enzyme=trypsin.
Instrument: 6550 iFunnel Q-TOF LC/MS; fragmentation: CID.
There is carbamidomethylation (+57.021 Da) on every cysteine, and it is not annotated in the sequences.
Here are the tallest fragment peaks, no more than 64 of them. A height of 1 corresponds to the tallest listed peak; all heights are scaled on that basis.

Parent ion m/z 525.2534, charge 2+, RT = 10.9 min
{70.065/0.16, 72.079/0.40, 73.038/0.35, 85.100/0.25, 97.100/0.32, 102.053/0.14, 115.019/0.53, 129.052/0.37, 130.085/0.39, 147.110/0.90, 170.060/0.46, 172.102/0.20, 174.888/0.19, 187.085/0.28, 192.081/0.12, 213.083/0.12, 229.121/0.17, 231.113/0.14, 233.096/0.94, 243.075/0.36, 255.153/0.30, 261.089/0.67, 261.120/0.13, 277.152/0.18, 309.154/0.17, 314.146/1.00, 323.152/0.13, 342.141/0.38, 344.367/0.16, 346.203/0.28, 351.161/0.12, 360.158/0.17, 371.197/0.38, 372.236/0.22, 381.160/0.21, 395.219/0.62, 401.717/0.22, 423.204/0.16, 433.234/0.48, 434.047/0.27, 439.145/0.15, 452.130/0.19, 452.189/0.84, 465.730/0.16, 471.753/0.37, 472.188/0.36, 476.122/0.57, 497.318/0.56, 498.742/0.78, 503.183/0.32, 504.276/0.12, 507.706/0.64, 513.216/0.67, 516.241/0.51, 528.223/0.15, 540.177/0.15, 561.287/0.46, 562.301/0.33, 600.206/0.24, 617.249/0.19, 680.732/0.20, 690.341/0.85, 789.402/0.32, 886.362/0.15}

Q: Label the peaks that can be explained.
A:
147.110: y1 +K
346.203: y3 +QA
433.234: y4 +S
504.276: y5 +A
561.287: y6 +G
690.341: y7 +E
789.402: y8 +V
261.089: b2 +EM
360.158: b3 +V
617.249: b6 +EGA
130.085: y1-17
243.075: b2-18
342.141: b3-18
886.362: b9-17
102.053: a1
233.096: a2
516.241: parent-18(2+)
72.079: V immonium

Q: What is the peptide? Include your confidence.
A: {"EMVEGASQAK": 0.99}

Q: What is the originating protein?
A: PB1 domain-containing protein (L484_017330, W9RRN1, Morus notabilis), residues 244 to 253.

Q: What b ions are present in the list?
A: b2, b3 and b6.